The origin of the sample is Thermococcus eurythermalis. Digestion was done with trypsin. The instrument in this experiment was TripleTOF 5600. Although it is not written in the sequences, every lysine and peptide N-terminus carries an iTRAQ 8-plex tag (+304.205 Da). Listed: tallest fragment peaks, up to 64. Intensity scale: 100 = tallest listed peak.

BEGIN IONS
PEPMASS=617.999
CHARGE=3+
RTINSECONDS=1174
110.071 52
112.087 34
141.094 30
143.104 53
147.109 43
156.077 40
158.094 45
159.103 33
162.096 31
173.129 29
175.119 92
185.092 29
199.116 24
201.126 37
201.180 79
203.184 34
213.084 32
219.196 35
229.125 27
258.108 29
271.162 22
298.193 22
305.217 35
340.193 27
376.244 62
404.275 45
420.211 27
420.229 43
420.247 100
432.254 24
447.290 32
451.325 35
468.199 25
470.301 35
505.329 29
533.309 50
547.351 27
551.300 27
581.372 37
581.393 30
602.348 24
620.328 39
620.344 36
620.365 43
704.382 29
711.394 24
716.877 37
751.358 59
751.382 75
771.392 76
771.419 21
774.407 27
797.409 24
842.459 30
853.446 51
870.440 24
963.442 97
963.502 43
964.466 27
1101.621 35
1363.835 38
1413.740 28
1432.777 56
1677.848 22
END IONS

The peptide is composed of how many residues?
14 residues long.

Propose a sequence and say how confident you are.
DISLRPDMTSSVAR, high

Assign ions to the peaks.
* 112.087 = immonium R-NH3
* 158.094 = y1-NH3
* 175.119 = y1
* 229.125 = y2-NH3
* 305.217 = tag ion
* 420.247 = b1
* 432.254 = y4
* 505.329 = a2
* 533.309 = b2
* 551.300 = b7++
* 602.348 = b3-H2O
* 620.344 = y6
* 620.365 = b3
* 716.877 = y13++
* 751.382 = y7
* 963.442 = y9
* 1101.621 = b7
* 1432.777 = y13
* 1677.848 = b13

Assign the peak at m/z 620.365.
At m/z 620.365 the ion is b3, which denotes the first 3 residues (DIS), charge 1+.

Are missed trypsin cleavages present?
No.

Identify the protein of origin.
Histidine--tRNA ligase (hisS, A0A097QSC5), residues 72 to 85.

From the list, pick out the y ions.
y1, y4, y6, y7, y9 and y13.